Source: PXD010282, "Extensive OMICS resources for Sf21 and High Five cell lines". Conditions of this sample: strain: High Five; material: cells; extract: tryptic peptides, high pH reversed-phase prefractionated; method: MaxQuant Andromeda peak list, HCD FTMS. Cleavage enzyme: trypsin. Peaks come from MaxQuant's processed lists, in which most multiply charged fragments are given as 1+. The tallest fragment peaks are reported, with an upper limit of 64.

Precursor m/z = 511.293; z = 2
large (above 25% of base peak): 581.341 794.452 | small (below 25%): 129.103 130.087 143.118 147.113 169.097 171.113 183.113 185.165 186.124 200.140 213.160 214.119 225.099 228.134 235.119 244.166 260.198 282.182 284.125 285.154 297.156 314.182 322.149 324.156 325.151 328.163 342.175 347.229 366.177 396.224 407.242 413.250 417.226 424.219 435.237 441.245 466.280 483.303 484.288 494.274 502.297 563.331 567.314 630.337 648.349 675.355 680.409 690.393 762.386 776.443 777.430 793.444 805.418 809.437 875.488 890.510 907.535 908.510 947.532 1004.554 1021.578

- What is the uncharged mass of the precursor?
  1020.571 Da, found by subtracting 1.00728 from the m/z and multiplying the difference by 2.

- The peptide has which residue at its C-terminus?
  K, lysine.

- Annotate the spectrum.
  147.11	y1 +K
260.20	y2 +I
347.23	y3 +S
484.29	y4 +H
581.34	y5 +P
680.41	y6 +V
794.45	y7 +N
907.54	y8 +L
228.13	b3 +GGL
342.18	b4 +N
441.25	b5 +V
675.36	b7 +PH
762.39	b8 +S
129.10	y1-H2O
130.09	y1-NH3
466.28	y4-H2O
563.33	y5-H2O
776.44	y7-H2O
777.43	y7-NH3
890.51	y8-NH3
947.53	y9-NH3
325.15	b4-NH3
424.22	b5-NH3
200.14	a3
314.18	a4
413.25	a5
1021.58	precursor
143.12	GL-CO internal
171.11	GL internal
186.12	NV-CO internal
214.12	NV internal
225.10	HS internal
235.12	PH internal
285.15	GLN internal
322.15	PHS internal
435.24	PHSI internal

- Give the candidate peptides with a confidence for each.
  #1 GGLNVPHSIK | 99%

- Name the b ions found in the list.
  b3, b4, b5, b7 and b8.

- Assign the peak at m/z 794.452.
  The signal at m/z 794.452 corresponds to y7, namely the last 7 residues (NVPHSIK), charge 1+.

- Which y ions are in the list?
  y1, y2, y3, y4, y5, y6, y7 and y8.

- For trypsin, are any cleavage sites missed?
  Zero missed sites.